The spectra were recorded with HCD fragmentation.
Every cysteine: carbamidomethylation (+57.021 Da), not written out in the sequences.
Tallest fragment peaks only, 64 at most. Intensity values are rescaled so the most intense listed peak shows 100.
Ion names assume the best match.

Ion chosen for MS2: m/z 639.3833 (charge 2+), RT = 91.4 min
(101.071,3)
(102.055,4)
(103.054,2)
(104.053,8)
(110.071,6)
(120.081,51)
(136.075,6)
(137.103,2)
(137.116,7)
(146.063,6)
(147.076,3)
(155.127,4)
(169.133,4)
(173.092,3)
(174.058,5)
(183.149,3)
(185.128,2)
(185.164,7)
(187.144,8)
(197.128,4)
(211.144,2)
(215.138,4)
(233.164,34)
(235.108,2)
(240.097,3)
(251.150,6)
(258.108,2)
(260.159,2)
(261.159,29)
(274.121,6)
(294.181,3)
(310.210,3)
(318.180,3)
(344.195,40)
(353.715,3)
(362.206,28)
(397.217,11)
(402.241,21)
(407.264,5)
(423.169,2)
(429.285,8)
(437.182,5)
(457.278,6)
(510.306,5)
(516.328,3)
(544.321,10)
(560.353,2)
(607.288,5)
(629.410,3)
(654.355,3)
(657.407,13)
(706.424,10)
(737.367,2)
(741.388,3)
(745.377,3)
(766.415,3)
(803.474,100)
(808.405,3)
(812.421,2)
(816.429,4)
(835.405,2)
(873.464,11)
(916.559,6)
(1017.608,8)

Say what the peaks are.
y7 (803.474); imm(F) (120.081); b3-H2O (344.195); a2 (233.164); b2 (261.159); b3 (362.206); y7 2+ (402.241); int PPVLHL (657.407); y3 (397.217); y6 (706.424); int PPVLH (544.321); y9 (1017.608); int LT-CO (187.144); int LH (251.150); imm(H) (110.071); y8 (916.559); b4-H2O (457.278); int LPPV (407.264); y4 (510.306); int LT (215.138); int PV (197.128); int PV-CO (169.133); int PVL (310.210); y1 (147.076); int PPV (294.181); imm(Q) (101.071); y6 2+ (353.715); int LP-CO (183.149); y2 (260.159); int PVLHL (560.353); int LP (211.144)

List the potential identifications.
FLTLPPVLHLQ (confident)